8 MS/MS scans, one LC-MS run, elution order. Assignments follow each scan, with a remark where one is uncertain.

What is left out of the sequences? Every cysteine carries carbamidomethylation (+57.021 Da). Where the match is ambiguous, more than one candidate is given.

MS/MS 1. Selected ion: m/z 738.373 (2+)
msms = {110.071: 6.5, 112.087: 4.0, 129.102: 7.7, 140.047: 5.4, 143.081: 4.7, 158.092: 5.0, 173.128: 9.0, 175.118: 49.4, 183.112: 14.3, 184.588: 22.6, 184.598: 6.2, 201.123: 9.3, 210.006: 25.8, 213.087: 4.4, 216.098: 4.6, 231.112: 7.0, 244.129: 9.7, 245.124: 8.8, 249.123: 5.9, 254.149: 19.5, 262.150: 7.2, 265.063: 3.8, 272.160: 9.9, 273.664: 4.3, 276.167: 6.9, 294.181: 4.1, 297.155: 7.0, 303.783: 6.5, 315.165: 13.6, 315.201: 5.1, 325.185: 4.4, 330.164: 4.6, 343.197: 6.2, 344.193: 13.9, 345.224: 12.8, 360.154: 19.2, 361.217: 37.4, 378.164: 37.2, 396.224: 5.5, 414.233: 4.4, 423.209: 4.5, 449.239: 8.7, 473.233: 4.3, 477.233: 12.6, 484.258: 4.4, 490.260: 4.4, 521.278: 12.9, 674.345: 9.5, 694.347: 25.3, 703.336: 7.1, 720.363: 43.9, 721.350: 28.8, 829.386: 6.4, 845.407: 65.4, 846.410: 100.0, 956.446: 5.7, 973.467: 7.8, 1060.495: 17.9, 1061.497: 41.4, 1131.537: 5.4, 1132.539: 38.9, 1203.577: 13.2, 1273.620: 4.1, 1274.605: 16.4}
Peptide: VTAAASQPQNTETR with an M+2 precursor
Confidence: 99%
Observed mass: 1474.731 Da (M+2 peak)
Peaks accounted for: 175.118: y1, 276.167: y2, 845.407: y7, 423.209: y7++, 973.467: y8, 1060.495: y9, 1131.537: y10, 1273.620: y12, 201.123: b2, 272.160: b3, 343.197: b4, 414.233: b5, 158.092: y1-NH3, 956.446: y8-NH3, 183.112: b2-H2O, 254.149: b3-H2O, 325.185: b4-H2O, 396.224: b5-H2O, 173.128: a2, 315.201: a4, 244.129: int TAA, 315.165: int TAAA, 112.087: immonium R-NH3, 846.410: y7 iso1, 1061.497: y9 iso1, 1132.539: y10 iso1

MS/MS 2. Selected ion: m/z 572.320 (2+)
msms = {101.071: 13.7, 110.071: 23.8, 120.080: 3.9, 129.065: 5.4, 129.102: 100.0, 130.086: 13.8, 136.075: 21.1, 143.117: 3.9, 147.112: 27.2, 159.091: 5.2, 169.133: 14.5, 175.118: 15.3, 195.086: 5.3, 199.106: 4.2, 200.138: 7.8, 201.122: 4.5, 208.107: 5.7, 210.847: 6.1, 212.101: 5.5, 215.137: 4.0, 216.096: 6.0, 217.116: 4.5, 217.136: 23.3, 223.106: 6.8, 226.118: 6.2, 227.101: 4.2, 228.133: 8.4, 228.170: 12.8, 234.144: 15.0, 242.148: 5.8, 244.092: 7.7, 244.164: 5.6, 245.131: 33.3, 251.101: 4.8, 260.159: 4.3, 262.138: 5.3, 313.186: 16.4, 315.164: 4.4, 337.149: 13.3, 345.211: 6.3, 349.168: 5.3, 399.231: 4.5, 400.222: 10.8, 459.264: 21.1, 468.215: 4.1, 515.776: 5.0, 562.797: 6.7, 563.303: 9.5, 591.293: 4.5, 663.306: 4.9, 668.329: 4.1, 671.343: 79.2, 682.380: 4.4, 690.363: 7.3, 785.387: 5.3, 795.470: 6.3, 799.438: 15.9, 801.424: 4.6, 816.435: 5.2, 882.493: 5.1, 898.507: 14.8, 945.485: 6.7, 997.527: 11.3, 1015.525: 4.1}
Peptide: LERPVSLSDK
Confidence: 90%
Observed mass: 1142.625 Da; Termini: one end was not made by the enzyme
Peaks accounted for: 147.112: y1, 262.138: y2, 349.168: y3, 515.776: y9++, 399.231: b3, 682.380: b6, 795.470: b7, 882.493: b8, 997.527: b9, 129.102: y1-H2O, 130.086: y1-NH3, 215.137: a2, 563.303: precursor-H2O++

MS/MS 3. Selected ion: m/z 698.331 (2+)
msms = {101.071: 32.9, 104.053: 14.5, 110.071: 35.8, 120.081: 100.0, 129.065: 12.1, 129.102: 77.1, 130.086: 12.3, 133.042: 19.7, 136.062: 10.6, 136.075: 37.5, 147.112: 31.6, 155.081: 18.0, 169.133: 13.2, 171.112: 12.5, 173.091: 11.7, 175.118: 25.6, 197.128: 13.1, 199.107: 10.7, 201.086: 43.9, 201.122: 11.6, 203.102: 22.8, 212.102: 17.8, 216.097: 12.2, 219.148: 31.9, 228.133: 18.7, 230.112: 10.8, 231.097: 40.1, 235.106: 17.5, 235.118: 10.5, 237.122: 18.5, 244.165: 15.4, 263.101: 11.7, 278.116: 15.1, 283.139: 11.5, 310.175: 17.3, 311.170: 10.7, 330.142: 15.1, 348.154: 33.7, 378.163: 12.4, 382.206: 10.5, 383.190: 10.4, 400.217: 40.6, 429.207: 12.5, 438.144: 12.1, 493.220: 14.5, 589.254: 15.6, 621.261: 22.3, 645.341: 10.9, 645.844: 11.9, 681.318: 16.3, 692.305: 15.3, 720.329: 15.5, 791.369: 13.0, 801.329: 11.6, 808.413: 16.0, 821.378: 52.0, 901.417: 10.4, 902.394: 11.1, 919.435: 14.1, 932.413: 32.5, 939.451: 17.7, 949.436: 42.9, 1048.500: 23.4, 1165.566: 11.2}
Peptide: EAFVQTVCDQAK
Confidence: 99%
Observed mass: 1394.647 Da; Termini: one end was not made by the enzyme
Peaks accounted for: 147.112: y1, 621.261: y5, 720.329: y6, 821.378: y7, 949.436: y8, 1048.500: y9, 201.086: b2, 348.154: b3, 129.102: y1-H2O, 130.086: y1-NH3, 201.122: y2-NH3, 932.413: y8-NH3, 330.142: b3-H2O, 429.207: b4-H2O, 173.091: a2, 101.071: immonium Q, 120.081: immonium F, 133.042: immonium C(cam)

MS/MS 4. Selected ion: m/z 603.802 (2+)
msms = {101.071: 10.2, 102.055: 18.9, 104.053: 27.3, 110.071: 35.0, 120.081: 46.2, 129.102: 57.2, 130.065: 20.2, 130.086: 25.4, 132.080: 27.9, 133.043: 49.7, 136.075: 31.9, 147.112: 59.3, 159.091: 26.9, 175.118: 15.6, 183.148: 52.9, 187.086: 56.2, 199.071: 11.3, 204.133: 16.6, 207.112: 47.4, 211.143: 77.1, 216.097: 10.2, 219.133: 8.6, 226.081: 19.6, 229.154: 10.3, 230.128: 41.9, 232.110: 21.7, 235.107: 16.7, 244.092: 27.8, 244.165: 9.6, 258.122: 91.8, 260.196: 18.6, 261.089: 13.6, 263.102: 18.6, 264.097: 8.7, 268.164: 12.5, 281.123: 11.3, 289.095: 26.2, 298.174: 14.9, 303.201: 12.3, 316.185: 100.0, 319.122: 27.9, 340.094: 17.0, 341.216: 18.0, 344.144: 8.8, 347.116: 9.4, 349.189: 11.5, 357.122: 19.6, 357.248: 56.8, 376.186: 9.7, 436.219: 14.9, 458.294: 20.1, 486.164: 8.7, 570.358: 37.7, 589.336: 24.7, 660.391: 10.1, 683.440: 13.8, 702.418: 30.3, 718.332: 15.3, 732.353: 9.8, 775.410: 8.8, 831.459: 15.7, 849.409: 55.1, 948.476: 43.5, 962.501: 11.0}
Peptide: ENMEIMTPIK with an M+1 precursor
Confidence: 99%
Observed mass: 1205.589 Da (M+1 peak)
Peaks accounted for: 147.112: y1, 260.196: y2, 357.248: y3, 458.294: y4, 589.336: y5, 702.418: y6, 831.459: y7, 962.501: y8, 244.092: b2, 129.102: y1-H2O, 130.086: y1-NH3, 226.081: b2-H2O, 357.122: b3-H2O, 486.164: b4-H2O, 102.055: a1, 216.097: a2, 104.053: immonium M

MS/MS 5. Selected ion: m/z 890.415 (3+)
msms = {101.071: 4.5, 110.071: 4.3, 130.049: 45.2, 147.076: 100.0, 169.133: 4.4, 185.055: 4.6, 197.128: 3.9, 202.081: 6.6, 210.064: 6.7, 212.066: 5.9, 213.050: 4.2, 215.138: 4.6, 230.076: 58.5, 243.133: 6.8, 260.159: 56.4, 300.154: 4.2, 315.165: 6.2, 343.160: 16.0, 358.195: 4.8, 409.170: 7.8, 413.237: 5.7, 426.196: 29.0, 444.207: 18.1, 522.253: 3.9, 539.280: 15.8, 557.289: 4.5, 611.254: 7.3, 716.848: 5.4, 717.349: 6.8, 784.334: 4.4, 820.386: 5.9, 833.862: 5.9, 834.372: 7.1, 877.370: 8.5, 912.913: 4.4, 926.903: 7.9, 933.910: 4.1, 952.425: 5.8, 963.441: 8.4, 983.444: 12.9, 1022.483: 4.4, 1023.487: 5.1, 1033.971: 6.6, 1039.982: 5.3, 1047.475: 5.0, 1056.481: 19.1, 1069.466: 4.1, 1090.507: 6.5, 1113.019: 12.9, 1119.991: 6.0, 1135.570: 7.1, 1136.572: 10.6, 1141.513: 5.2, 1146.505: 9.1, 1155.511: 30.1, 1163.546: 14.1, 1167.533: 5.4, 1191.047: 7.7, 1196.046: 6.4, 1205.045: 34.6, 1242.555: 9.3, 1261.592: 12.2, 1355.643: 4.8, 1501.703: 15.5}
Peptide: unknown
Observed mass: 2668.223 Da

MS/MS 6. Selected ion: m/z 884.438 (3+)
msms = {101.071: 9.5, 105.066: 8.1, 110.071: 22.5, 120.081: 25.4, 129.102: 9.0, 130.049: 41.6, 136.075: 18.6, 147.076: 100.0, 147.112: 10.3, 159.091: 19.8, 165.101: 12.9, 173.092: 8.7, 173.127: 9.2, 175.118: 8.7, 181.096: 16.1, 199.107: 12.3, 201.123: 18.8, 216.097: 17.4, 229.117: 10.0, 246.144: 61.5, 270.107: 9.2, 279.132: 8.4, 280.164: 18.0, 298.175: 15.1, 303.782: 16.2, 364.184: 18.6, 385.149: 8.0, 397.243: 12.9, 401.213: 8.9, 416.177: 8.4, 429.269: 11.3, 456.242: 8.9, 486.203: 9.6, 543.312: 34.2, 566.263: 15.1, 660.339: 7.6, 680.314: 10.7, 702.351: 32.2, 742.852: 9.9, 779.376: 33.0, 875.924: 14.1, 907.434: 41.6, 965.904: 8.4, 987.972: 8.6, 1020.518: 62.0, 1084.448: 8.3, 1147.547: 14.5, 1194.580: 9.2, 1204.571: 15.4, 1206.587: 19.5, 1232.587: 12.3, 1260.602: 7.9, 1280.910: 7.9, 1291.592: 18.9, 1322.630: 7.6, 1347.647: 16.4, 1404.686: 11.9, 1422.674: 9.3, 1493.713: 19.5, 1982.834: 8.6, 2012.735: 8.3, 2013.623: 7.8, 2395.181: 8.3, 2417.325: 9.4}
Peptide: HSGQGVNVQIWDTAQTIDGTPTVVQ
Confidence: 90%
Observed mass: 2650.292 Da; Termini: one end was not made by the enzyme
Peaks accounted for: 147.076: y1, 246.144: y2, 543.312: y5, 566.263: b6, 680.314: b7, 779.376: b8, 907.434: b9, 1020.518: b10, 1206.587: b11, 1422.674: b13, 1493.713: b14, 130.049: y1-NH3, 229.117: y2-NH3, 1194.580: b23-H2O++, 173.092: int TA, 173.127: int TV-CO, 181.096: int TP-H2O, 199.107: int TP, 201.123: int TV, 280.164: int PTV-H2O, 298.175: int PTV, 397.243: int PTVV, 416.177: int DTAQ, 101.071: immonium Q, 110.071: immonium H, 159.091: immonium W

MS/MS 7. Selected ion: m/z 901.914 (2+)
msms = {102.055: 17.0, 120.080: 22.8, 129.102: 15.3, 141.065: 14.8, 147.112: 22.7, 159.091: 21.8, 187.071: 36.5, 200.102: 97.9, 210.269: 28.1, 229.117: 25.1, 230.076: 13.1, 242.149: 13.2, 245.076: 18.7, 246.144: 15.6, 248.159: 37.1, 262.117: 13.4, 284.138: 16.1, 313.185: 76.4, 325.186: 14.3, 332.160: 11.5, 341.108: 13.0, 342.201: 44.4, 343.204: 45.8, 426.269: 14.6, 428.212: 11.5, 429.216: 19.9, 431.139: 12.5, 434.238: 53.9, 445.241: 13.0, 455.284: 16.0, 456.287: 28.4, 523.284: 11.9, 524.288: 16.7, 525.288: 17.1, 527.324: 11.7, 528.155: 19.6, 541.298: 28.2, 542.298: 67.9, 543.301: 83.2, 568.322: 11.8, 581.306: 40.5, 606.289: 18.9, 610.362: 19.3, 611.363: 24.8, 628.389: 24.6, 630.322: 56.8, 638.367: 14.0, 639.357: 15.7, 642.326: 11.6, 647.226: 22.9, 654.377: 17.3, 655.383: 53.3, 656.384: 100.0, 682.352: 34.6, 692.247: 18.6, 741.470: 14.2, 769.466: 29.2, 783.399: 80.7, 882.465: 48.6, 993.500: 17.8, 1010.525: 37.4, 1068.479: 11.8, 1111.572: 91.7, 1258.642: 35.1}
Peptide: ADEDNFTQVTTFWTK
Confidence: 99%
Observed mass: 1801.813 Da; Termini: one end was not made by the enzyme
Peaks accounted for: 147.112: y1, 248.159: y2, 434.238: y3, 581.306: y4, 682.352: y5, 783.399: y6, 882.465: y7, 1010.525: y8, 1111.572: y9, 1258.642: y10, 187.071: b2, 431.139: b4, 692.247: b6, 129.102: y1-H2O, 993.500: y8-NH3, 528.155: b5-NH3, 102.055: immonium E, 120.080: immonium F, 159.091: immonium W

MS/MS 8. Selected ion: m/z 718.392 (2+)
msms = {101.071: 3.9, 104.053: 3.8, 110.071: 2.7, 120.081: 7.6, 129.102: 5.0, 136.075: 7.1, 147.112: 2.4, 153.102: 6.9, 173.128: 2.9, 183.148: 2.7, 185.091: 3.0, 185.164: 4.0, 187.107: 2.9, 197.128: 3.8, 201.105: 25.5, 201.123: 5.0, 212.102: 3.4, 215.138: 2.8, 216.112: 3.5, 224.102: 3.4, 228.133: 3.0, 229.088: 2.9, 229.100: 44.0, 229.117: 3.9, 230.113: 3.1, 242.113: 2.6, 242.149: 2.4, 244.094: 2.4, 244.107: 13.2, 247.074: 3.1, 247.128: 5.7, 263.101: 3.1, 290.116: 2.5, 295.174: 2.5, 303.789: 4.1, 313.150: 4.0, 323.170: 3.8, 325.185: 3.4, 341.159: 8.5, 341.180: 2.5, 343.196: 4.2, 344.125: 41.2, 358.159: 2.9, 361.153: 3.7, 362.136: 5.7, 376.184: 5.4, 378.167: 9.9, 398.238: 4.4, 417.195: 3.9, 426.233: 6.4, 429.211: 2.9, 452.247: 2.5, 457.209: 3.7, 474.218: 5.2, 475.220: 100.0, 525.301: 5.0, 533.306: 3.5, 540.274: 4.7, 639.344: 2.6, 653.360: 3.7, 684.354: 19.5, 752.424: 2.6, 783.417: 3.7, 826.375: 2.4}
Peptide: INPTNIVPIGPSVD
Confidence: 90%
Observed mass: 1434.769 Da; Termini: one end was not made by the enzyme
Peaks accounted for: 417.195: y4, 474.218: y5, 684.354: y7, 783.417: y8, 228.133: b2, 325.185: b3, 426.233: b4, 540.274: b5, 653.360: b6, 752.424: b7, 398.238: a4

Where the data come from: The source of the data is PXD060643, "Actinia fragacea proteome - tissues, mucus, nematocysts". The analysed material came from Actinia fragacea. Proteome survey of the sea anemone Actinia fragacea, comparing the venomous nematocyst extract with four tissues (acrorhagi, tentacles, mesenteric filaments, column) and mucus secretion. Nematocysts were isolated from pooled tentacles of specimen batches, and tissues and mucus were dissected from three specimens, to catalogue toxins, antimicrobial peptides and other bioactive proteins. SDT lysis with sonication (tissues homogenised), FASP with trypsin digestion, C18 desalting; nano-LC-MS/MS on PepMap C18 column, Q Exactive HF, positive mode, data-dependent top-15 acquisition. The sample: extract: SDT buffer protein extract, trypsin digest. Proteins were proteolysed with trypsin. Note that the data were acquired on Q Exactive HF with HCD fragmentation.